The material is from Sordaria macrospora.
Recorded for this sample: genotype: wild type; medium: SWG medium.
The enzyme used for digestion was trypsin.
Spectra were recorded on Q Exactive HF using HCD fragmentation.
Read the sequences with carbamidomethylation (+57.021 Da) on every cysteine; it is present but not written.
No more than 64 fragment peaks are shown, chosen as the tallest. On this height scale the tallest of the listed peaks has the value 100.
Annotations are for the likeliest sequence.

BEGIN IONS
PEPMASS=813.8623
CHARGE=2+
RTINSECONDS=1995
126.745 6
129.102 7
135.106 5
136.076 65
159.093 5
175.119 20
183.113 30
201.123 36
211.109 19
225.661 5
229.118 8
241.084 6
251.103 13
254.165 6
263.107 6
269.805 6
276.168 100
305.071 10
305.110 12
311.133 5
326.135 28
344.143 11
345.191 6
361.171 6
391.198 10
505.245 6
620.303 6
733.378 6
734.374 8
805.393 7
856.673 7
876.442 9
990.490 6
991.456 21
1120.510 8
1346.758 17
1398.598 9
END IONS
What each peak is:
y1: 175.119
y2: 276.168
y3: 391.198
y6: 734.374
y7: 805.393
y8: 876.442
y9: 991.456
y10: 1120.510
y12: 1398.598
b2: 229.118
b3: 344.143
b2-H2O: 211.109
b3-H2O: 326.135
a2: 201.123
imm. Y: 136.076
Candidate: EVDYEDAALTEN(deam)TR
Assignment confidence: firm
Runners-up: none in contention
Mods: deamidation on N12; Elemental formula: C67H103N17O30; Theoretical neutral mass: 1625.7057 Da; Precursor mass error: +2.7 ppm; Protein: Phosphoenolpyruvate carboxykinase (ATP) (SMACR_00695, A0A8S8ZZC0); Location: 359-372; Order not fixed by the main ion series: E1-V2, L9-E11